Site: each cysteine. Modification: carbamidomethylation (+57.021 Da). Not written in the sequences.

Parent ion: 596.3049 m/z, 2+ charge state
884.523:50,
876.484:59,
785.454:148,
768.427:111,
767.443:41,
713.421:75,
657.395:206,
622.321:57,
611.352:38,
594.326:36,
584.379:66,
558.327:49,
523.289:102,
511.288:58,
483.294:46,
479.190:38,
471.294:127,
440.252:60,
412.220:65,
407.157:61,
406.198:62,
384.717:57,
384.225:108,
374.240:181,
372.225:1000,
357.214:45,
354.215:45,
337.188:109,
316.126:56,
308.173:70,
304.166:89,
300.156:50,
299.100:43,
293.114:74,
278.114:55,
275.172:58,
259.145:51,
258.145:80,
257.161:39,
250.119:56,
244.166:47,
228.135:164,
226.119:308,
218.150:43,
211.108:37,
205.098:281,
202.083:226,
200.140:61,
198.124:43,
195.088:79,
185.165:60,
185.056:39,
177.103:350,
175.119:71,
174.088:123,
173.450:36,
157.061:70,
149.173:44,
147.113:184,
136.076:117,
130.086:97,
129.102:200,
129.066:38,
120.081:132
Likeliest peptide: NSNYEIVPQK
Estimated confidence: 99%
Calculated monoisotopic mass: 1190.5932 Da
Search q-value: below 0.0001
What each peak is: y1-H2O 129.102; y1-NH3 130.086; Y immonium 136.076; y1 147.113; a2 174.088; b2-NH3 185.056; b2 202.083; y2-H2O 257.161; y2-NH3 258.145; y2 275.172; b3-NH3 299.100; b3 316.126; y3-H2O 354.215; y6++ 357.214; y3 372.225; internal YEI 406.198; internal NYE 407.157; y4 471.294; b4 479.190; y5 584.379; y6 713.421; y7 876.484

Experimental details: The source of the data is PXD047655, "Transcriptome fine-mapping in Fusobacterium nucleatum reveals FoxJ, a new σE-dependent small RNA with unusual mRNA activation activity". Taxonomy: Fusobacterium nucleatum subsp. nucleatum ATCC 23726. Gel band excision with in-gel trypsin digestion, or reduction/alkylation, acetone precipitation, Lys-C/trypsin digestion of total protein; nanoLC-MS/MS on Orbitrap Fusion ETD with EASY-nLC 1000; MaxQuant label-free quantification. Experimental condition: strain: ATCC 23726; material: cells; genome: NZ_CP028109.1. Digested with trypsin. How were the spectra acquired? On Orbitrap Fusion, using HCD.